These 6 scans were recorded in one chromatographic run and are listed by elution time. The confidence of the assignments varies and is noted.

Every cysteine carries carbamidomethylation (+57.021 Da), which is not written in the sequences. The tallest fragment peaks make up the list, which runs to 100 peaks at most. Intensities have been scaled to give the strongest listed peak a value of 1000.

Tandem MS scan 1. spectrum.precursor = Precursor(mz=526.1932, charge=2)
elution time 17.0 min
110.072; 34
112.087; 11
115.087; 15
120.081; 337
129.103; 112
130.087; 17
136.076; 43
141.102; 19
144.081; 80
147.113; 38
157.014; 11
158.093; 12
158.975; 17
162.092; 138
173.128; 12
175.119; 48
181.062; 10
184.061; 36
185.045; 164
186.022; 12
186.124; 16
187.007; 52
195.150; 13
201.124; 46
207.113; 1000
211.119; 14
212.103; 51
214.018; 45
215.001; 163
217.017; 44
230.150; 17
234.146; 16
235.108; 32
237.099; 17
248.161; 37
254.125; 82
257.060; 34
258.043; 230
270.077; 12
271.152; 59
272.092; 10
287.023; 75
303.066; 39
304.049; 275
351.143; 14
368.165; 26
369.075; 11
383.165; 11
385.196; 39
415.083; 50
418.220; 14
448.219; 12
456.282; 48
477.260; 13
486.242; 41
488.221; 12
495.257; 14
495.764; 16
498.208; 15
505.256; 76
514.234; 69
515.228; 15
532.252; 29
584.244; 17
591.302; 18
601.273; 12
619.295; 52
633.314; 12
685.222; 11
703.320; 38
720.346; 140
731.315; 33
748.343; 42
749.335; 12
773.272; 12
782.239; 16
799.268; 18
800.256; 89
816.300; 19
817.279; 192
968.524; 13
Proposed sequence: no peptide assigned

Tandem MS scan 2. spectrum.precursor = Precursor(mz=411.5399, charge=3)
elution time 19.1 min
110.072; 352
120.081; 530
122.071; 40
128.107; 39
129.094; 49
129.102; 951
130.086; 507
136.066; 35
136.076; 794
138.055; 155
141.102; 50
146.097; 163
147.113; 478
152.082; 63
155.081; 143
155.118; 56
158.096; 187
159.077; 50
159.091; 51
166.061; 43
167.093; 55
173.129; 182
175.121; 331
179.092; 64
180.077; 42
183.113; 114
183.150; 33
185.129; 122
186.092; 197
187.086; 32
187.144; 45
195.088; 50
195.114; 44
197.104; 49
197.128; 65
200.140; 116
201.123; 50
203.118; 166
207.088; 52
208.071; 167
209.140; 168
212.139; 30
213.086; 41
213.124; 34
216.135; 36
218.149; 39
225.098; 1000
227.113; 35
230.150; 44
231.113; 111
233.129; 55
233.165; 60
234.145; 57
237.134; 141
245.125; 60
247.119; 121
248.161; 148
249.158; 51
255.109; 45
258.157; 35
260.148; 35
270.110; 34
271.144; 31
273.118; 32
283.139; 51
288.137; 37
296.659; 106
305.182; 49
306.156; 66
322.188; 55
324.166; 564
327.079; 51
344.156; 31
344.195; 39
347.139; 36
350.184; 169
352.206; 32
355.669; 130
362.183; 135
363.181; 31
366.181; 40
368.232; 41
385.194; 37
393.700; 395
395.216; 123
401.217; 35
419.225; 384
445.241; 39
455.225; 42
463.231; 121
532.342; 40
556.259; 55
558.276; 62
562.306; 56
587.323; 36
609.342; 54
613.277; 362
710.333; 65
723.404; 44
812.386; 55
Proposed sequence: no reliable match

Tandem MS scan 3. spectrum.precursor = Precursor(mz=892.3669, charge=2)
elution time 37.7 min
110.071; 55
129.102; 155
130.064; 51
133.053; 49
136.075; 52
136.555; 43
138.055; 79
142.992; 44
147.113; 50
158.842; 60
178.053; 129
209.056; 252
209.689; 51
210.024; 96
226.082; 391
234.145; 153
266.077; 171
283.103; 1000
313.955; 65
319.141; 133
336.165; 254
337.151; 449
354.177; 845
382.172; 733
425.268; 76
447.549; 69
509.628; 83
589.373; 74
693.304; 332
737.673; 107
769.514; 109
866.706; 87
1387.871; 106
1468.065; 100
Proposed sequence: no reliable match

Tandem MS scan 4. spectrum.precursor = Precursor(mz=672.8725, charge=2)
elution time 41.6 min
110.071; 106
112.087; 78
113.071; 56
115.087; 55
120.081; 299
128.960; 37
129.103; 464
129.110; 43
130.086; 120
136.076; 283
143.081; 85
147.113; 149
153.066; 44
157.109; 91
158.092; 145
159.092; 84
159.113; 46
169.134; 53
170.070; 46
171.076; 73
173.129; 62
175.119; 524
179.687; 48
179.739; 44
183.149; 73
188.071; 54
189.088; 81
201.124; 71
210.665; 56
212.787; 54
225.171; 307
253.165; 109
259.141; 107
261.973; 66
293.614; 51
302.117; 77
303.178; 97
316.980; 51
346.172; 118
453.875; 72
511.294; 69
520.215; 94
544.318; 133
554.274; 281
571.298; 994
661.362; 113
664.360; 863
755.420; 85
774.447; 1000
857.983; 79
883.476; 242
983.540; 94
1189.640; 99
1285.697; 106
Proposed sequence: unassigned

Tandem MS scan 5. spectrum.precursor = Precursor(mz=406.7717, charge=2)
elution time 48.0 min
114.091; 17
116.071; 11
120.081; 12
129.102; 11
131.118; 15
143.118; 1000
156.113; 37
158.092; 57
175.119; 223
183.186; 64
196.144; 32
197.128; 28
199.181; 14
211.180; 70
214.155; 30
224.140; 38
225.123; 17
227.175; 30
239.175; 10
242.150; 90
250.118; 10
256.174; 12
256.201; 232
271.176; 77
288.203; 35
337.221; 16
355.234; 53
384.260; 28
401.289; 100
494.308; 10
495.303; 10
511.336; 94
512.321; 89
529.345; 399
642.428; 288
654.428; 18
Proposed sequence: LGLAVAIR
Estimated confidence: 0.85
Lower-ranked matches: -
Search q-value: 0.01
Order not fixed by the main ion series: L1-G2, V5-A6
What each peak is: 143.118 = a2, 158.092 = y1-NH3, 175.119 = y1, 242.150 = internal GLA, 256.201 = a3, 271.176 = y2-NH3, 288.203 = y2, 337.221 = b4-H2O, 355.234 = b4, 512.321 = y5-NH3, 529.345 = y5, 642.428 = y6

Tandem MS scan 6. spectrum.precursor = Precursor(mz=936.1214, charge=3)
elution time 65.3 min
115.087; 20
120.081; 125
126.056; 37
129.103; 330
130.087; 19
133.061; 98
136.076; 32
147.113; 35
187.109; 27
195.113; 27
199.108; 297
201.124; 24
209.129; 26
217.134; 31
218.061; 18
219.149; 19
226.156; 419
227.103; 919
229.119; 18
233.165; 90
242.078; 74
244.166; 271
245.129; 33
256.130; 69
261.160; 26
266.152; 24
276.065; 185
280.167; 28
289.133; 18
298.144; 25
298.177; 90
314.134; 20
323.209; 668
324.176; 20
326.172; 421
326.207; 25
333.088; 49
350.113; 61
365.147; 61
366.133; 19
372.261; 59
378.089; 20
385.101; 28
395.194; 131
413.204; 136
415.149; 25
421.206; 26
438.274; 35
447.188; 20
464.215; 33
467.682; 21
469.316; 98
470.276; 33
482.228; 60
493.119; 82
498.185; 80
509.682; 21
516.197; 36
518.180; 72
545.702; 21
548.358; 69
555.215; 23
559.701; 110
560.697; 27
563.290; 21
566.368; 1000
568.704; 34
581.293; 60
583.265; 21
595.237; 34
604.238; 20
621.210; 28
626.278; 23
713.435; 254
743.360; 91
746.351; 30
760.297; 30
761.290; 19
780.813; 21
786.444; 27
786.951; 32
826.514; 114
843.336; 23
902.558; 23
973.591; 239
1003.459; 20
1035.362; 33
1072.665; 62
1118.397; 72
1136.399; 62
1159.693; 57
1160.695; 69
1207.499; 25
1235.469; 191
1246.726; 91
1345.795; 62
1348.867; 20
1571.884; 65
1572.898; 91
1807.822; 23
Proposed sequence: no confident match

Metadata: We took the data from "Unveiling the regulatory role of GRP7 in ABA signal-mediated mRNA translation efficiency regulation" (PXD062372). In terms of species, the sample is from Arabidopsis thaliana. Recorded for this sample: material: seedlings, 3 days old; strain: Col-0; genotype: pACTIN2::FLAG-eL18y transgenic; extract: anti-FLAG immunoprecipitate; method: in-gel digest, nanoLC-MS/MS Q Exactive. The proteins had been digested by trypsin. Dissociation method: HCD.